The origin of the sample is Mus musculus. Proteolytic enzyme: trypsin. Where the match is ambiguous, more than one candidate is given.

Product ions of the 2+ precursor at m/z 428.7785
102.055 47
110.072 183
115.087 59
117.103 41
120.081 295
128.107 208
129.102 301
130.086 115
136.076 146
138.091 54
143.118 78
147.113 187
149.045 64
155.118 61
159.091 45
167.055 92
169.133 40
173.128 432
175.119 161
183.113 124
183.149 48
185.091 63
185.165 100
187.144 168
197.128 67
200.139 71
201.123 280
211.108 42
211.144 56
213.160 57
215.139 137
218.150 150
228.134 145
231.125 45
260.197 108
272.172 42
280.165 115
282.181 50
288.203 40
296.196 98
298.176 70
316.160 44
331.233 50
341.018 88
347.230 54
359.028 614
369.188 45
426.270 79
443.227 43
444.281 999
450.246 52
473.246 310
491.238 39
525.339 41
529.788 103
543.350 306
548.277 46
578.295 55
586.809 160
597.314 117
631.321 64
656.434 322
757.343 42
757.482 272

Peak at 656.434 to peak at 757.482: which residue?
Gap 101.048: threonine (T), residue mass 101.048.

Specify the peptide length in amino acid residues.
Length: 8 residues.

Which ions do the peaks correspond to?
147.113 [y1+ +K], 260.197 [y2+ +I], 347.230 [y3+ +S], 444.281 [y4+ +P], 543.350 [y5+ +V], 656.434 [y6+ +I], 757.482 [y7+ +T], 201.123 [b2+ +VT], 129.102 [y1-H2O+], 130.086 [y1-NH3+], 426.270 [y4-H2O+], 525.339 [y5-H2O+], 183.113 [b2-H2O+], 296.196 [b3-H2O+], 173.128 [a2+], 280.165 [internal-PSI-H2O], 298.176 [internal-PSI]

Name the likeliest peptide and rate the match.
VTIVPSIK
Reliability: 99%

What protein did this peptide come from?
SID1 transmembrane family member 1 (Sidt1, Q6AXF6), residues 295 to 302.

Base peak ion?
m/z 444.281 is assigned as y4+, that is, the last 4 residues (PSIK), charge 1+.

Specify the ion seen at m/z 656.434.
The ion y6+ accounts for m/z 656.434: the last 6 residues (IVPSIK), charge 1+.

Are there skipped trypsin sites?
No site was missed.